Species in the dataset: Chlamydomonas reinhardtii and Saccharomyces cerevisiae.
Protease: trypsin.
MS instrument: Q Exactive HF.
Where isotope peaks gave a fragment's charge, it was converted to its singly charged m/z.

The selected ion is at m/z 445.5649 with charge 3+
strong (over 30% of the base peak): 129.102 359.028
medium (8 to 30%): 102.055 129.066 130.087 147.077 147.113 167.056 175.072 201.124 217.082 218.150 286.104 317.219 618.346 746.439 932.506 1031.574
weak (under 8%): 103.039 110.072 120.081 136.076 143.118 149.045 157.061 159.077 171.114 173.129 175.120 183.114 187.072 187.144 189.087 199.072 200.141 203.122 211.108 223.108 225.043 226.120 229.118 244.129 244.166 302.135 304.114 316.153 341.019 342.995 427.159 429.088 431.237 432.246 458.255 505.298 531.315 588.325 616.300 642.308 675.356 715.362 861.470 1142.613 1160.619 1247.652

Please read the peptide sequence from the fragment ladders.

The precursor appears at m/z 445.5649 with charge 3+; its neutral mass is 1333.673 Da.

y ladder from the C-terminus, baseline water + proton = 19.018:
y1 147.113: +128.095 = K
y2 218.150: +71.037 = A
y3 317.219: +99.069 = V
y4 432.246: +115.027 = D
y5 531.315: +99.069 = V
y6 618.346: +87.031 = S
y7 746.439: +128.093 = K
y8 861.470: +115.031 = D
y9 932.506: +71.036 = A
y10 1031.574: +99.068 = V
y11 1160.619: +129.045 = E
y12 1247.652: +87.033 = S
Beyond the last y ion, up to the whole peptide (MH+): 87.03 = S

The b-ion series, read from the N-terminus, with a start of 1.007 (one proton):
b2 175.072: +174.065 = perhaps S + S
b3 304.114: +129.042 = E

Peptide match SSEVADKSVDVAK; calc. mass 1333.673 Da.

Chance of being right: 0.99
Identified fragments: 102.055 [imm(E)] | 129.102 [y(1)-H2O] | 130.087 [y(1)-NH3] | 143.118 [int VA-CO] | 147.077 [a(2)] | 147.113 [y(1)] | 157.061 [b(2)-H2O] | 159.077 [int AD-CO] | 171.114 [int VA] | 175.072 [b(2)] | 187.072 [int AD] | 189.087 [int SE-CO] | 199.072 [int SE-H2O] | 200.141 [y(2)-H2O] | 201.124 [y(2)-NH3] | 211.108 [int EV-H2O] | 217.082 [int SE] | 218.150 [y(2)] | 229.118 [int EV] | 244.129 [int DK] | 286.104 [b(3)-H2O] | 302.135 [int SVD] | 304.114 [b(3)] | 316.153 [int SEV] | 317.219 [y(3)] | 431.237 [y(8)²⁺] | 432.246 [y(4)] | 531.315 [y(5)] | 618.346 [y(6)] | 746.439 [y(7)] | 861.470 [y(8)] | 932.506 [y(9)] | 1031.574 [y(10)] | 1142.613 [y(11)-H2O] | 1160.619 [y(11)] | 1247.652 [y(12)]